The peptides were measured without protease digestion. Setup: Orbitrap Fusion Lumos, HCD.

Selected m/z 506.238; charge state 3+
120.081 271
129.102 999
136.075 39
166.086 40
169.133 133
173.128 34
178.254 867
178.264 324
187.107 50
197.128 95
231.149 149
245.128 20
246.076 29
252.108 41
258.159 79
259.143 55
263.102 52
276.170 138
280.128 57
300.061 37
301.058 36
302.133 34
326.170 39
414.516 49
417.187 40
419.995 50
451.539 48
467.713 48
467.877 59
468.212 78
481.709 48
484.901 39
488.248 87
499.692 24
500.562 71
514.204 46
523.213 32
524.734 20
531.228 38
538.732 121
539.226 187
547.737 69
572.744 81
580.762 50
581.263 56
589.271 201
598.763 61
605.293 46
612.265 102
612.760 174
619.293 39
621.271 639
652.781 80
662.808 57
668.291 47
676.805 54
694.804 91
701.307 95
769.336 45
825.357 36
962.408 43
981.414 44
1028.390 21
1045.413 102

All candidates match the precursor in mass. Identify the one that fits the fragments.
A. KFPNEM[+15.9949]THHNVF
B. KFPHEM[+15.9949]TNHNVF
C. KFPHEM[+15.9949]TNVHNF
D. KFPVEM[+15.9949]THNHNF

Select D (KFPVEM[+15.9949]THNHNF). Per candidate, the matched b and y ions number 5 for A, 5 for B, 8 for C and 13 for D.

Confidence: 0.99
Peak annotations: 166.086 [y1 +F]; 280.128 [y2 +N]; 417.187 [y3 +H]; 531.228 [y4 +N]; 668.291 [y5 +H]; 769.336 [y6 +T]; 1045.413 [y8 +EM[+15.9949]]; 523.213 [y8++]; 572.744 [y9++ +V]; 621.271 [y10++ +P]; 414.516 [y10+++]; 694.804 [y11++ +F]; 276.170 [b2 +KF]; 619.293 [b10++]; 263.102 [y2-NH3]; 514.204 [y4-NH3]; 981.414 [y8-CH4SO]; 1028.390 [y8-NH3]; 589.271 [y10-CH4SO++]; 612.265 [y10-H2O++]; 612.760 [y10-NH3++]; 662.808 [y11-CH4SO++]; 258.159 [b2-H2O]; 259.143 [b2-NH3]; 484.901 [precursor-CH4SO+++]; 500.562 [precursor-NH3+++]; 326.170 [int(PVE)]; 120.081 [Imm-F]